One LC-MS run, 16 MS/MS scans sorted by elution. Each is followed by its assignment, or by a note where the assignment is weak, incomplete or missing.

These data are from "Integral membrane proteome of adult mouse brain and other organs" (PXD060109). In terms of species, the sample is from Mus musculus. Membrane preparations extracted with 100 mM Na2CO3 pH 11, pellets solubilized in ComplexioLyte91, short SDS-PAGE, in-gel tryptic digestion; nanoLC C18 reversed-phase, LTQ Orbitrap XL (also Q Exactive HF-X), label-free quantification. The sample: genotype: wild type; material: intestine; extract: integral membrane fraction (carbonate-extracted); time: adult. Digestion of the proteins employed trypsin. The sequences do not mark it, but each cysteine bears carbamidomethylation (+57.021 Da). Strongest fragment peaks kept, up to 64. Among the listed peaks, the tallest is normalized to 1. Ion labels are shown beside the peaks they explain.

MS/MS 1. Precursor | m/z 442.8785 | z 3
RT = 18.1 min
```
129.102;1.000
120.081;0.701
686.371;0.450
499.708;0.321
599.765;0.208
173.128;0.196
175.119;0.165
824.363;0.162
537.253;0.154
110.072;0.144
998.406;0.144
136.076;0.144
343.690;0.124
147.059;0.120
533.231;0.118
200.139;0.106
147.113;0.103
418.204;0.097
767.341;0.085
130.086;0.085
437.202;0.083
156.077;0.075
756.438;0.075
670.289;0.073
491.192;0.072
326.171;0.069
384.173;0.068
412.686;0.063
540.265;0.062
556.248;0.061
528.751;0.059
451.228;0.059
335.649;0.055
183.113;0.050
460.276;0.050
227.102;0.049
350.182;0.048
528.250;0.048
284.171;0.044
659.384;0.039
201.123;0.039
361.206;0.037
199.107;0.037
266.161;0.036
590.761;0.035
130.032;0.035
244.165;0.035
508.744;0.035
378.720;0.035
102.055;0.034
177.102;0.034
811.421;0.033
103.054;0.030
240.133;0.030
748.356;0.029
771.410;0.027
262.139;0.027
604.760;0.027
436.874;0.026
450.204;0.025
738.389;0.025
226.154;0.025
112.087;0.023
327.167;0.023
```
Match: no peptide assigned
Measured neutral mass: 1325.614 Da

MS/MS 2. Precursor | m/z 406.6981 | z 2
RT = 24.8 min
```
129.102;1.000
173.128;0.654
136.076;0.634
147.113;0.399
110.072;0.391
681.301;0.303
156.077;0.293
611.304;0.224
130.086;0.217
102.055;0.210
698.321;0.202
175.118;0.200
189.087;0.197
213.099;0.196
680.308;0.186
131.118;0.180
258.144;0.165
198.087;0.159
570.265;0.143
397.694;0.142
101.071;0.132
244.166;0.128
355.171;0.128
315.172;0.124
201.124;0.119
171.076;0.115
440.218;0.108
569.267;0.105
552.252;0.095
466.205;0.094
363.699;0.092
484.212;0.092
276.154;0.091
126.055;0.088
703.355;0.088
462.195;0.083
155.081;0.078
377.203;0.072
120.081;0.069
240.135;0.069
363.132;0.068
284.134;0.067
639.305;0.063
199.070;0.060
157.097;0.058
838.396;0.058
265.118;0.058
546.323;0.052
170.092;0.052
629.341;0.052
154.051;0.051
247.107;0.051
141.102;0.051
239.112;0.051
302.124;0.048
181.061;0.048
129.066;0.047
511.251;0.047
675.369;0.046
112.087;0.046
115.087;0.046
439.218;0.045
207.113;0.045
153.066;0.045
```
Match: unknown
Measured neutral mass: 811.382 Da

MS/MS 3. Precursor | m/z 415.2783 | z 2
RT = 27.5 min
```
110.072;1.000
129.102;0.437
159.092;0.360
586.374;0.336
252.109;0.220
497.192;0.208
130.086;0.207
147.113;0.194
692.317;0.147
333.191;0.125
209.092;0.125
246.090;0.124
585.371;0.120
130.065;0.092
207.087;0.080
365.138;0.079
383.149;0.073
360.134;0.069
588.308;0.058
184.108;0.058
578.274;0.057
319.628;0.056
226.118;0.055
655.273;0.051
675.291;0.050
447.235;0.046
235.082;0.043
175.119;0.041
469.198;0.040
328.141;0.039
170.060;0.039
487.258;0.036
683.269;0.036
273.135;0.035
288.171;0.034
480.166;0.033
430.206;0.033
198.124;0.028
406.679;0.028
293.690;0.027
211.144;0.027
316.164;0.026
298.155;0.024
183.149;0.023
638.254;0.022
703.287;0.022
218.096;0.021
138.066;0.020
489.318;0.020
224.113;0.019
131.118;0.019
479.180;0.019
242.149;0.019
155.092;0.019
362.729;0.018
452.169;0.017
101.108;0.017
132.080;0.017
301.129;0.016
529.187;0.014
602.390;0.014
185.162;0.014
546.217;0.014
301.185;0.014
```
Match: unidentified
Measured neutral mass: 828.542 Da

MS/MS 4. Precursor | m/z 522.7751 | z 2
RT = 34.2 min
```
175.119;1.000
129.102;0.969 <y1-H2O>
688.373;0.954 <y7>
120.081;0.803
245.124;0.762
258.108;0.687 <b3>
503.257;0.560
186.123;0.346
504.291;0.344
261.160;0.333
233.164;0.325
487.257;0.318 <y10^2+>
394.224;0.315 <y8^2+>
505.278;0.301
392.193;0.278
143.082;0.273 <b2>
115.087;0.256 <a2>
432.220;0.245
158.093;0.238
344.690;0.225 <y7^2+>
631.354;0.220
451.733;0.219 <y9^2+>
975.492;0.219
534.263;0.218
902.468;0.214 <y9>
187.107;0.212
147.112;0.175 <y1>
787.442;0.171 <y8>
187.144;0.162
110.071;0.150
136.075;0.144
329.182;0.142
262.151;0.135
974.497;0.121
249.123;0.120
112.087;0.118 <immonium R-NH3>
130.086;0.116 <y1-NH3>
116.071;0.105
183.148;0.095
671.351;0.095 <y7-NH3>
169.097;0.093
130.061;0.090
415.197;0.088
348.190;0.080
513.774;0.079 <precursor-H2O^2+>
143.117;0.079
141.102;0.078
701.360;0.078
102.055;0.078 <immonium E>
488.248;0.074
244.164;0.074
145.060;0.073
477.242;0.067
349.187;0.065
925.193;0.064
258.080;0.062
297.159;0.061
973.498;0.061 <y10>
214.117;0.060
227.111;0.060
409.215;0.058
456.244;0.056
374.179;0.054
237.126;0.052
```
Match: AADVEAGGARK
Confidence: 35%
Runners-up: AADEVAGGARK (15%)
The peaks leave doubt about the order of one residue pair.
Measured neutral mass: 1043.536 Da

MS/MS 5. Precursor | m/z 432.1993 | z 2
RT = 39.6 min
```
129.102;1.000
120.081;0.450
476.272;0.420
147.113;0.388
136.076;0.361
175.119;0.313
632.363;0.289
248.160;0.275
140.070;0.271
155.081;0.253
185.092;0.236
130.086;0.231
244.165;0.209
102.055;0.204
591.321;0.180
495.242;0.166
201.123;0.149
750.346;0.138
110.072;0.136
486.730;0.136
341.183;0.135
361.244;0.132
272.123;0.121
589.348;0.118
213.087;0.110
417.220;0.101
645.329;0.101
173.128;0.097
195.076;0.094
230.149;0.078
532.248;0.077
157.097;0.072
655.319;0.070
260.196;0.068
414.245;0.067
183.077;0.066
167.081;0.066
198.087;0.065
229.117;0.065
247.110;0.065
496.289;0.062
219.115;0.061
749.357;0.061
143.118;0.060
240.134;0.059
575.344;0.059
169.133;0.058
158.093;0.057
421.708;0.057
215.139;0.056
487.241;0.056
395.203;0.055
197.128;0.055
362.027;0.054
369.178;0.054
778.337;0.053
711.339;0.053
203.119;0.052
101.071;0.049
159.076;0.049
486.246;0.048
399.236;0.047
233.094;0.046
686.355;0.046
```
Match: unknown
Measured neutral mass: 862.384 Da

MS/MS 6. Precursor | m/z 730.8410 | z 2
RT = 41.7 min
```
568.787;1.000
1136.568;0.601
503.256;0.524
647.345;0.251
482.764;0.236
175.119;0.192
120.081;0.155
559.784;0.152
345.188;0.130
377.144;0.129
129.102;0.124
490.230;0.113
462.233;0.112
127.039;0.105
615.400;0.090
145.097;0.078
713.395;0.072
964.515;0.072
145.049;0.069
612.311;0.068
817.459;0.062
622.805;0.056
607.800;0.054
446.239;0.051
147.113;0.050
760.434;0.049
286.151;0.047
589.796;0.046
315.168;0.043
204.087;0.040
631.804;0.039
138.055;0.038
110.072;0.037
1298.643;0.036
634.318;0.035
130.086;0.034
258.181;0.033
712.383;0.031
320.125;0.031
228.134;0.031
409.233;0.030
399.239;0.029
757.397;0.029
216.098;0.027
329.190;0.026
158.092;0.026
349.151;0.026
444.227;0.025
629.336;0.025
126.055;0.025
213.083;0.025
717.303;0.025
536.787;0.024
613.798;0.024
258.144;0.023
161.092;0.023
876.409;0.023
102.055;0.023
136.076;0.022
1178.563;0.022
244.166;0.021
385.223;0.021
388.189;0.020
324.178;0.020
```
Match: none found
Measured neutral mass: 1459.667 Da

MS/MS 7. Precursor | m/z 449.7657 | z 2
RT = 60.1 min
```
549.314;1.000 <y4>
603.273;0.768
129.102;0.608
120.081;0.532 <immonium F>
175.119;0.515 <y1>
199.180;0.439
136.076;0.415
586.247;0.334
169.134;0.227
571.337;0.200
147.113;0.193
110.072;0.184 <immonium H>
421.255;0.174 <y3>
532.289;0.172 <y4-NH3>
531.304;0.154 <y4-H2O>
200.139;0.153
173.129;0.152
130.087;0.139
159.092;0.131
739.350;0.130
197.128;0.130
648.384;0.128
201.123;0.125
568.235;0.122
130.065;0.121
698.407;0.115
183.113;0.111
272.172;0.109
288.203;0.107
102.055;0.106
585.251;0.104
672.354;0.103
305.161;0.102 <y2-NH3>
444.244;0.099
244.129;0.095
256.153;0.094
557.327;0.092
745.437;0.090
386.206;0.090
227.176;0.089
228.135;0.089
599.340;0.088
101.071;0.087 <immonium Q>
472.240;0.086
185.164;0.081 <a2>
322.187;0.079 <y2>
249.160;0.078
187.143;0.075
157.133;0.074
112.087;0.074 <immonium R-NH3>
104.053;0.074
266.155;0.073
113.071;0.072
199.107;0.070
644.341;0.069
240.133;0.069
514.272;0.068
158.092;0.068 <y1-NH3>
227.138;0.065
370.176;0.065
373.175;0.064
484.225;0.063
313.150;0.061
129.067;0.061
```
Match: LVHQVFR
Confidence: 75%
Runners-up: n/a
Measured neutral mass: 897.517 Da

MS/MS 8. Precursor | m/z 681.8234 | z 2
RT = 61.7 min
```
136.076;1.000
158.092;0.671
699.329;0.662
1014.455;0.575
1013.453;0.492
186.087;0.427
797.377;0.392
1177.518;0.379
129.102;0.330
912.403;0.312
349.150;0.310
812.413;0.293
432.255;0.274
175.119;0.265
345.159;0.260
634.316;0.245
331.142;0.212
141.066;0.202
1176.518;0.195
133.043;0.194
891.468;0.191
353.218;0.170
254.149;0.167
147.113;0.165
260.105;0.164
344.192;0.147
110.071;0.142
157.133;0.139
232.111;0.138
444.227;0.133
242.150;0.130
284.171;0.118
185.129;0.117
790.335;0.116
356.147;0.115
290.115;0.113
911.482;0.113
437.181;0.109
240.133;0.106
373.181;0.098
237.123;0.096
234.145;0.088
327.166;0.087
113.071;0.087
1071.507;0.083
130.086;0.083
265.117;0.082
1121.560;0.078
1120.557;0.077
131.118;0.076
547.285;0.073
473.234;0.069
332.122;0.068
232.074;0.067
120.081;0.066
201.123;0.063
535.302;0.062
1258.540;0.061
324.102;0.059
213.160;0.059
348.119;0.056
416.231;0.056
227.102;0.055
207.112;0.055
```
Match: unassigned
Measured neutral mass: 1361.632 Da
Several fragments fit a peptide of similar m/z: NAYTDYSDSVAR, 2+, precursor 681.30. Ions: y1 175.119, b2 186.087, b3 349.150, y4 432.255, y5 547.285, y6 634.316, y7 797.377, y8 912.403, y9 1013.453, y10 1176.518

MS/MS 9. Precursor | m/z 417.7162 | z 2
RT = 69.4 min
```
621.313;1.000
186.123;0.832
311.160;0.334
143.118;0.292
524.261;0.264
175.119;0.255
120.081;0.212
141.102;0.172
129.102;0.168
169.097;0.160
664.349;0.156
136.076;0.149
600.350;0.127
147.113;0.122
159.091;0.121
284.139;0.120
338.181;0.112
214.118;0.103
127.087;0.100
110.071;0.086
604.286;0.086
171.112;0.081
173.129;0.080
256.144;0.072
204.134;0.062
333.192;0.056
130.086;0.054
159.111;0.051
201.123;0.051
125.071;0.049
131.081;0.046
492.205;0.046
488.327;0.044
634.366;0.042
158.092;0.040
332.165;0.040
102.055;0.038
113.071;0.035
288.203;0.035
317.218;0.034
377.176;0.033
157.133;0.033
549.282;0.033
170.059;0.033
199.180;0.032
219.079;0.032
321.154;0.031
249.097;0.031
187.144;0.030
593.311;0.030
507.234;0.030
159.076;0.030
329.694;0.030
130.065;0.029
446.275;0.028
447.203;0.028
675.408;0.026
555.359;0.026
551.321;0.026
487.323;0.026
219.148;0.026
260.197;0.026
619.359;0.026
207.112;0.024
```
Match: no confident match
Measured neutral mass: 833.418 Da

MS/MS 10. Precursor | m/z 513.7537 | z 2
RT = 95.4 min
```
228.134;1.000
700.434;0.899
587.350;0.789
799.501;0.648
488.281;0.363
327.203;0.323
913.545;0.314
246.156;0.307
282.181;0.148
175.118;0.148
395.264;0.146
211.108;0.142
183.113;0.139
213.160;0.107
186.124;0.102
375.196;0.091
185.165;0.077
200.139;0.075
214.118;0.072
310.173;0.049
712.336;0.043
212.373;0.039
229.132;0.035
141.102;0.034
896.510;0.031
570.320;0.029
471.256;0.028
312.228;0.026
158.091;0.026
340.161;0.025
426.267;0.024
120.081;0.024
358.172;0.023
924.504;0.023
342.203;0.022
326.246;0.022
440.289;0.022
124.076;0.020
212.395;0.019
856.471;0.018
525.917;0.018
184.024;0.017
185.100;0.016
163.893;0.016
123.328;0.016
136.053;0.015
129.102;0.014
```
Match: no peptide assigned
Measured neutral mass: 1025.493 Da
Several fragments fit a peptide of similar m/z: INVLVLEAR, 2+, precursor 513.82. Ions: y1 175.118, b2 228.134, y2 246.156, b3 327.203, y3 375.196, b4 440.289, y4 488.281, y5 587.350, y6 700.434, y7 799.501, y8 913.545

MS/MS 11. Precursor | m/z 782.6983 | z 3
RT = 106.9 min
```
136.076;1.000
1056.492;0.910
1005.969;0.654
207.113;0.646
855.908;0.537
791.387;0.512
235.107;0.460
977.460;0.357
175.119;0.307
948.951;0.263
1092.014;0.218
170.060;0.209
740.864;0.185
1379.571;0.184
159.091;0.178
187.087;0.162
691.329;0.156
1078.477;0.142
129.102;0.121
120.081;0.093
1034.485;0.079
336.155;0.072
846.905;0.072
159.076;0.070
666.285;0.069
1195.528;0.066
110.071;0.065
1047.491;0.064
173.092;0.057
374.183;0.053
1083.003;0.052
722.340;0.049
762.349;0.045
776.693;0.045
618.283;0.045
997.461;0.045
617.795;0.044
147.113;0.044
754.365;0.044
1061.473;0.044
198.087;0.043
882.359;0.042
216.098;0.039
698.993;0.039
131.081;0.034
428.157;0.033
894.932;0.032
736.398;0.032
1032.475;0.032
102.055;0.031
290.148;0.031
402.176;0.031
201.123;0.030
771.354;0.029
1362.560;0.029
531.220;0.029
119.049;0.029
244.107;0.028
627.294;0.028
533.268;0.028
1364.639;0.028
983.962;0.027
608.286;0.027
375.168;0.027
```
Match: no confident match
Measured neutral mass: 2345.073 Da

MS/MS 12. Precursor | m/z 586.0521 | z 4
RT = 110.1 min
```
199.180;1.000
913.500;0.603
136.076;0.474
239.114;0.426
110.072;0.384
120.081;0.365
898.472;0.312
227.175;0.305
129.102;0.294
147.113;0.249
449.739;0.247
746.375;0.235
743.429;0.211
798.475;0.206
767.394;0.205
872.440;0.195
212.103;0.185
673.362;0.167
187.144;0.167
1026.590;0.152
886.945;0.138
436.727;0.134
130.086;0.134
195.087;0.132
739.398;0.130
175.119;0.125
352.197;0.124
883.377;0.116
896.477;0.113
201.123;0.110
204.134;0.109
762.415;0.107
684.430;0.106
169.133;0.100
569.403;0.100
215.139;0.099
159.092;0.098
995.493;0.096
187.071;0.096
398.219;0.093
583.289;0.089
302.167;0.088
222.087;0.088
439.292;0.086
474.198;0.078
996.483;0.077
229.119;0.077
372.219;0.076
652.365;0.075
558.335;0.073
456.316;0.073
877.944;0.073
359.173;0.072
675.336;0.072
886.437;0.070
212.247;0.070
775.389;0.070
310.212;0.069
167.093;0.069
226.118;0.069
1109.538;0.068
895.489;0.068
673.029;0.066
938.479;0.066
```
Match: no confident match
Measured neutral mass: 2340.179 Da

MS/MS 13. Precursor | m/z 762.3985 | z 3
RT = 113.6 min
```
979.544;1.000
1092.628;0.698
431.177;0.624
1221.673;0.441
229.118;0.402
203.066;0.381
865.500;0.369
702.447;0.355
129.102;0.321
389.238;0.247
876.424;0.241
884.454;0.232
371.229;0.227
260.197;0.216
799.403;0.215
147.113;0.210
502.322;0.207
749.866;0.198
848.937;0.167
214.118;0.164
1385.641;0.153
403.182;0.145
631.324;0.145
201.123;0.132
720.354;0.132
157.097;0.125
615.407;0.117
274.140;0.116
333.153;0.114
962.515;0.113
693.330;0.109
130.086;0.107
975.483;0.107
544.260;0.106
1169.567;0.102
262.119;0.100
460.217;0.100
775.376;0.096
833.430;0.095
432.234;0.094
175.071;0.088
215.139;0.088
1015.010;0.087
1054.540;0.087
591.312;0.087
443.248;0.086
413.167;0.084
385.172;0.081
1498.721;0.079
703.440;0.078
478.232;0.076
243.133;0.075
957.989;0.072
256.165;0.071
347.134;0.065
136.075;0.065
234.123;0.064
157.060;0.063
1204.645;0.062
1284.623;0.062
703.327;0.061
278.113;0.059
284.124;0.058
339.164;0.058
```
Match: no confident match
Measured neutral mass: 2284.174 Da
Several fragments fit a peptide of similar m/z: SDVEINYSLIEIK, 2+, precursor 761.90. Ions: y1 147.113, b2 203.066, y2 260.197, y3 389.238, b4 431.177, y4 502.322, b5 544.260, y5 615.407, y7 865.500, y8 979.544, y9 1092.628, y10 1221.673

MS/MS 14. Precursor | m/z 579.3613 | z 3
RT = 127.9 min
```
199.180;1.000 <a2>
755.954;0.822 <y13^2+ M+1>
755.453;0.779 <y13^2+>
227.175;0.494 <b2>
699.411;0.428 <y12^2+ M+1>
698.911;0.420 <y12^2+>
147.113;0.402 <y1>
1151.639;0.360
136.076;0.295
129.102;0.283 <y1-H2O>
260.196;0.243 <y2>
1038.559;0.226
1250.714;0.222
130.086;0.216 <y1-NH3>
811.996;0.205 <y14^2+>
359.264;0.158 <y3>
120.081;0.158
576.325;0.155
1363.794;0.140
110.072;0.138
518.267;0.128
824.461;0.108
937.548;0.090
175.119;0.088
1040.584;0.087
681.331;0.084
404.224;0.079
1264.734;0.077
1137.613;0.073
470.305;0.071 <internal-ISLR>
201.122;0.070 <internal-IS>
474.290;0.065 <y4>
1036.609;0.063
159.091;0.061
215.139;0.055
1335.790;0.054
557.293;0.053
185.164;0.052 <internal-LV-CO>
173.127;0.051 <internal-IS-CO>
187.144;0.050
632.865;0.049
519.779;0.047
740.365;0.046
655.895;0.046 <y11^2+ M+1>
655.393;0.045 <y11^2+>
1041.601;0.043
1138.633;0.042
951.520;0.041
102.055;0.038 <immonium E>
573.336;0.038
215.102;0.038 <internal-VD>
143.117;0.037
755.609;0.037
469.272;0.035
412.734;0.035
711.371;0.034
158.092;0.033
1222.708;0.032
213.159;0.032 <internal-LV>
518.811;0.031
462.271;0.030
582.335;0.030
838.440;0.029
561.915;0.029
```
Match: ILISLRPQELVDVIK
Confidence: 99%
Runners-up: n/a
Theoretical neutral mass: 1735.0608 Da; Protein's organism: Mus musculus; Measured neutral mass: 1735.062 Da; Order not shown by the fragments: L5-V11

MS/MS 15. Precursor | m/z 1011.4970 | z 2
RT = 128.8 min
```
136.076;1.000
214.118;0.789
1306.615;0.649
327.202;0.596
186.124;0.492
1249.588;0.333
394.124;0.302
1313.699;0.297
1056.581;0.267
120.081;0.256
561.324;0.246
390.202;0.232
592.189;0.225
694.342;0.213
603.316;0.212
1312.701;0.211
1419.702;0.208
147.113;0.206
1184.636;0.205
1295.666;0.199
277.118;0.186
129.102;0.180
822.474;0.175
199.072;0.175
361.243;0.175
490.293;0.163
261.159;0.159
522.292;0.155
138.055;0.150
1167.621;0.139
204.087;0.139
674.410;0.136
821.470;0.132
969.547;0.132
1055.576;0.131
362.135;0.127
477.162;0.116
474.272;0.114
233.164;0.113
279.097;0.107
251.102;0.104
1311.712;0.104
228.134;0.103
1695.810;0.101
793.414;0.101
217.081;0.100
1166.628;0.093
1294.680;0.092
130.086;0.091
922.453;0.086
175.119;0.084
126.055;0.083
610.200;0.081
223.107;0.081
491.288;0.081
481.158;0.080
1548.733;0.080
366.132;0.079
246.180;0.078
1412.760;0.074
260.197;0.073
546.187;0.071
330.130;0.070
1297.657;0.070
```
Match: unknown
Measured neutral mass: 2020.979 Da
Several fragments fit a peptide of similar m/z: ESYDDVQQSFFLAETLK, 2+, precursor 1010.48. Ions: y1 147.113, b2 217.081, y2 260.197, y3 361.243, y5 561.324, b5 610.200, y6 674.410, y9 1055.576

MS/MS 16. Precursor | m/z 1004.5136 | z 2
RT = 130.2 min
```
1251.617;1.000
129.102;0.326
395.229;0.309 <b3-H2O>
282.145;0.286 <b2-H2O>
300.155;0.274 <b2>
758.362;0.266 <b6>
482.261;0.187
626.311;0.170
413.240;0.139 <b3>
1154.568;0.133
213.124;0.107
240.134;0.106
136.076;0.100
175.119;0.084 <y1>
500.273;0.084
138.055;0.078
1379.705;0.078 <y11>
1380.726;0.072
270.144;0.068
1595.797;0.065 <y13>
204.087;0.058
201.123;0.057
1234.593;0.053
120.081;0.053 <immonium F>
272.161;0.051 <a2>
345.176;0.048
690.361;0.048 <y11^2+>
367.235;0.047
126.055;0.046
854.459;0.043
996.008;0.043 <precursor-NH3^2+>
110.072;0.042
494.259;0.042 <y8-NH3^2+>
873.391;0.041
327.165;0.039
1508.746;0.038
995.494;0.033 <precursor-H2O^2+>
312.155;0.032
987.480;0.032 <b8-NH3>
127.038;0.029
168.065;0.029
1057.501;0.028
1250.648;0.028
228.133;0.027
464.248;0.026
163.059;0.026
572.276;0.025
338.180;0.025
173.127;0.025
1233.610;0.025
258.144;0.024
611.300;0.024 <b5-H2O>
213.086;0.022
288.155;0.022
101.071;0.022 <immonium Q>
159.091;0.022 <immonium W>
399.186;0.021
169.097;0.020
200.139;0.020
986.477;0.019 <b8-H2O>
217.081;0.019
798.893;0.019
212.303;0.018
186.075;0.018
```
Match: [Acetyl]-EKLESEVFWLLASQMR
Confidence: 35%
Runners-up: [Acetyl]-EKLSEEVFWLLASQMR (15%)
The peaks leave doubt about the order of one residue pair.
Measured neutral mass: 2007.013 Da